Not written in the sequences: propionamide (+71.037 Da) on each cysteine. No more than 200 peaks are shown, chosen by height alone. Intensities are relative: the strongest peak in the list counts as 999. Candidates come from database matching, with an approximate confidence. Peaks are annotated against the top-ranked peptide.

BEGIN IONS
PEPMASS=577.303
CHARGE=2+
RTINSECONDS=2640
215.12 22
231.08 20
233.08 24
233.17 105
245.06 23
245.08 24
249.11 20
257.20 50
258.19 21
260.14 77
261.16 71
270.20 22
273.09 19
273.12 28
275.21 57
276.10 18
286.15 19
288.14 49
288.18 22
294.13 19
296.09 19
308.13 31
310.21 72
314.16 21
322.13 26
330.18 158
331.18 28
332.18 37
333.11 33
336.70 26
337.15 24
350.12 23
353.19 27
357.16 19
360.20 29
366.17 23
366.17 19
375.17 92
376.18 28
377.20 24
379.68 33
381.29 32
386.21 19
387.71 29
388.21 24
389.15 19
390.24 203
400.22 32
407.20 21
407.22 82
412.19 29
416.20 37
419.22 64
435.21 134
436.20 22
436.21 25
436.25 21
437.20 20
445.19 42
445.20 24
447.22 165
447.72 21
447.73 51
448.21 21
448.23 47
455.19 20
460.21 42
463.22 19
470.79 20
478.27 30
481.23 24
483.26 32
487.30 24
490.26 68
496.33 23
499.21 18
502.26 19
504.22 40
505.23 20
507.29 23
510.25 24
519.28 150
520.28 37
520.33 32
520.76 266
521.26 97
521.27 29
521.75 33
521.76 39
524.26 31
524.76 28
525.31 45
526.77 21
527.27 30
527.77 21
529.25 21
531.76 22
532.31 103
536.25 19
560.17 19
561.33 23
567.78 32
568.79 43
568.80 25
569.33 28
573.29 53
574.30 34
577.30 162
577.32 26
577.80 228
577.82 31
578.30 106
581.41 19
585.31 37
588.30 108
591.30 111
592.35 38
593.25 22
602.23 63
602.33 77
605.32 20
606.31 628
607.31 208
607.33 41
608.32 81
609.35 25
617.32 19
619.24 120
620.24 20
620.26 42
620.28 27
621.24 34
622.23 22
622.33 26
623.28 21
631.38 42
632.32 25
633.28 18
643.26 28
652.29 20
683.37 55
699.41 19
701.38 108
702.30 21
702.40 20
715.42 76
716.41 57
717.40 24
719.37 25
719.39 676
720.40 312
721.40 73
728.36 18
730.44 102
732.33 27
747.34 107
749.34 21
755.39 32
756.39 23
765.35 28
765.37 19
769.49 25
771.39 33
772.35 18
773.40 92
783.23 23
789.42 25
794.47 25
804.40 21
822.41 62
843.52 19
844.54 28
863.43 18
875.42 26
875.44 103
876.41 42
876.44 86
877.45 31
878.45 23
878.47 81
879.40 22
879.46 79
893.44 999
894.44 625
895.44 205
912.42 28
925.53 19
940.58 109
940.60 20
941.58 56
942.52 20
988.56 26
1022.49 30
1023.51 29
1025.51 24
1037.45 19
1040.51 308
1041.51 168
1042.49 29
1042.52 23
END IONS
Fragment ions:
m/z 275.21: y2 +KK
m/z 390.24: y3 +D
m/z 519.28: y4 +E
m/z 260.14: y4^2+
m/z 606.31: y5 +S
m/z 719.39: y6 +L
m/z 360.20: y6^2+
m/z 893.44: y7 +C
m/z 447.22: y7^2+
m/z 1040.51: y8 +F
m/z 520.76: y8^2+
m/z 261.16: b2 +LF
m/z 435.21: b3 +C
m/z 879.40: b7
m/z 257.20: y2-H2O
m/z 258.19: y2-NH3
m/z 588.30: y5-H2O
m/z 701.38: y6-H2O
m/z 875.44: y7-H2O
m/z 876.41: y7-NH3
m/z 1022.49: y8-H2O
m/z 617.32: b5-H2O
m/z 407.22: a3
m/z 568.79: precursor-NH3^2+
m/z 577.30: precursor^2+
m/z 288.14: CL internal
m/z 357.16: CLS-H2O internal
m/z 375.17: CLS internal
m/z 436.21: b3 13C
m/z 520.28: y4 13C
m/z 521.26: y8^2+ 13C
m/z 521.76: y8^2+ 13C2
m/z 577.80: precursor^2+ 13C
m/z 578.30: precursor^2+ 13C2
m/z 607.31: y5 13C
m/z 608.32: y5 13C2
m/z 720.40: y6 13C
m/z 721.40: y6 13C2
m/z 876.44: y7-H2O 13C
m/z 877.45: y7-H2O 13C2
m/z 878.45: y7-H2O 13C3
m/z 894.44: y7 13C
m/z 895.44: y7 13C2
m/z 1041.51: y8 13C
m/z 1042.52: y8 13C2
Peptide matches: {"LFCLSEDKK": 0.99}
Mods: only the fixed ones
Explained intensity: 57%
Protein: Cofilin-1 (CFL1, P23528)
Location: 37-45
Taxon: Homo sapiens
Neutral mass: 1152.591 Da
Peptide ends: one end was not made by the enzyme
Stretches of unproven order: none

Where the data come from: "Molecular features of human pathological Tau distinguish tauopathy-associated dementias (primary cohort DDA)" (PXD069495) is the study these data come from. Species sampled: Homo sapiens. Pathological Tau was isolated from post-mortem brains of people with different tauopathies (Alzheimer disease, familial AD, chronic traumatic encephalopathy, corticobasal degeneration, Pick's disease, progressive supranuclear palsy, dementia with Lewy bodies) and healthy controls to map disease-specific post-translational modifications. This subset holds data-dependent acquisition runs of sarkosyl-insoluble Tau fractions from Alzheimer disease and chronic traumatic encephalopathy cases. Conditions of this sample: material: cerebral cortex; clinical group: chronic traumatic encephalopathy; extract: sarkosyl-insoluble fraction. Digestion enzyme: trypsin. The experiment used timsTOF Pro as its mass spectrometer.